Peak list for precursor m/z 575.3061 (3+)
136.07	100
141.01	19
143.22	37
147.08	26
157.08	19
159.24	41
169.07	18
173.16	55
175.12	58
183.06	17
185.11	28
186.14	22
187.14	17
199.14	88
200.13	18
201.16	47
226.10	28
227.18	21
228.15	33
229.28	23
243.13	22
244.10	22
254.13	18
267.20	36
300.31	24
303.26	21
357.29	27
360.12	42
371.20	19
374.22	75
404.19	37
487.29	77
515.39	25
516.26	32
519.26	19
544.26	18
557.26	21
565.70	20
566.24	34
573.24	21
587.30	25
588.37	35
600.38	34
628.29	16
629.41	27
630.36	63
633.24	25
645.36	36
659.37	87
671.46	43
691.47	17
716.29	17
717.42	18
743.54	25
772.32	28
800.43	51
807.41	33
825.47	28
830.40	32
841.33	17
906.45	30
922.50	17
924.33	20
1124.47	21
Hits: {"VFHGGPETVEALLAQR": "99%"}
Theoretical neutral mass: 1722.9053 Da | Error: -5.1 ppm | Bonds covered: 9 of 15 | Source protein: Aldehyde dehydrogenase (AB1Y20_007658, A0AB34IY75) | Species: Prymnesium parvum
Ion assignments:
y1-H2O	157.08
y1	175.12
y4++	244.10
y2	303.26
y3	374.22
b8-H2O++	404.19
y4	487.29
y10++	565.70
y5	600.38
y6	671.46
y7	800.43
b8	825.47
b9	924.33
b11	1124.47

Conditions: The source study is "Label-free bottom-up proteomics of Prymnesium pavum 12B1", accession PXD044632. Species: Prymnesium parvum. Conditions of this sample: strain: 12B1; material: lyophilized cell pellet; extract: tryptic peptides (urea/SDS lysate). The proteins were cleaved with trypsin. The measurements used Orbitrap Fusion as the mass spectrometer and HCD for fragmentation. Fragment masses are of low resolution, good to about 0.5 m/z.